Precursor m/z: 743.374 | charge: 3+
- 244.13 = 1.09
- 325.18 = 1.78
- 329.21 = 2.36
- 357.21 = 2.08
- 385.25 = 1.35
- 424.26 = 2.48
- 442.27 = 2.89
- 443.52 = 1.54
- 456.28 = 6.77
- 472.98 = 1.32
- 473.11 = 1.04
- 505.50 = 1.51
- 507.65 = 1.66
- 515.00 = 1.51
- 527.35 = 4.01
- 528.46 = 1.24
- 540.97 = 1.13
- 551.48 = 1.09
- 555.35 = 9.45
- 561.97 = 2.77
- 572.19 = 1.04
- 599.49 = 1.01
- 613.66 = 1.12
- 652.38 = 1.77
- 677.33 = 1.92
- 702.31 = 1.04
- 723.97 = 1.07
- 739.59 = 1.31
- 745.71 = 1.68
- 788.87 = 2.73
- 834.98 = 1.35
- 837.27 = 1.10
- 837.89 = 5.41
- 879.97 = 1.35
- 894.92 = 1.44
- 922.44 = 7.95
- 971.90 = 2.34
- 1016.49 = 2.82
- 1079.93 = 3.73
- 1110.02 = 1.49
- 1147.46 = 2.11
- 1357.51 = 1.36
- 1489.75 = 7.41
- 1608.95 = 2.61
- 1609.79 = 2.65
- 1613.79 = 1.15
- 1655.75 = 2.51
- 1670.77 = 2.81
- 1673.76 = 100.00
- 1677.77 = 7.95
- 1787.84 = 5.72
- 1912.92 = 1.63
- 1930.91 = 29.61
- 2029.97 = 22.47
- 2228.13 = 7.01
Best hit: VVVSGLPPSGSW(kyn)QDLKDHM(ox)R
Certainty: speculative
Observed mass: 2227.100 Da
Peaks accounted for: 1673.76 [y14]; 1930.91 [y17]; 2029.97 [y18]; 555.35 [b6]; 922.44 [y16(2+)]; 2228.13 [parent]; 527.35 [a6]; 442.27 [b5]; 788.87 [y13(2+)]; 1655.75 [y14-18]; 424.26 [b5-18]; 357.21 [int DLK]; 677.33 [y18(3+)]; 1912.92 [y17-18]; 385.25 [b4]; 244.13 [int KD]

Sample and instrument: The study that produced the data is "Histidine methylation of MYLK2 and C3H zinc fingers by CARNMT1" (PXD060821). The study covers Caenorhabditis elegans and Homo sapiens. Conditions of this sample: strain: Flp-In T-REx 293 (HEK293-derived). Proteins were cut into peptides with trypsin. The instrument was timsTOF Pro.